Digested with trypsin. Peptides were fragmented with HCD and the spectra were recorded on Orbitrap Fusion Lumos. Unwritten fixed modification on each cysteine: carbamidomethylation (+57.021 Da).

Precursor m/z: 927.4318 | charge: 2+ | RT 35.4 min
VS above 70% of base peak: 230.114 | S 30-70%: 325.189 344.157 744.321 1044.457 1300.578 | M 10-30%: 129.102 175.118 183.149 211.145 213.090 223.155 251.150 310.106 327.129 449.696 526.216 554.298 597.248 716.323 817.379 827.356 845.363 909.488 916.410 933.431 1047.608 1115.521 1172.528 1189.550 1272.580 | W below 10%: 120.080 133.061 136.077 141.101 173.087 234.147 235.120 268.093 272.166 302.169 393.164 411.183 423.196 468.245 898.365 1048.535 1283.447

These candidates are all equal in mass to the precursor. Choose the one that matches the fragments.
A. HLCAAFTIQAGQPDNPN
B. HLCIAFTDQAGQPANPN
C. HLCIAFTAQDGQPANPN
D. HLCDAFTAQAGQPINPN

Answer: D, HLCDAFTAQAGQPINPN.

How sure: 0.99
Marked peaks: 120.08 -> imm. F, 133.06 -> y1, 183.15 -> int(PI-CO), 211.15 -> int(PI), 213.09 -> y2-NH3, 223.16 -> a2, 230.11 -> y2, 251.15 -> b2, 325.19 -> int(PIN), 327.13 -> y3-NH3, 344.16 -> y3, 393.16 -> b3-H2O, 411.18 -> b3, 449.70 -> b8-H2O²⁺, 526.22 -> b4, 554.30 -> y5, 597.25 -> b5, 716.32 -> a6, 744.32 -> b6, 827.36 -> b7-H2O, 845.36 -> b7, 916.41 -> b8, 1044.46 -> b9, 1172.53 -> b11, 1272.58 -> a12, 1300.58 -> b12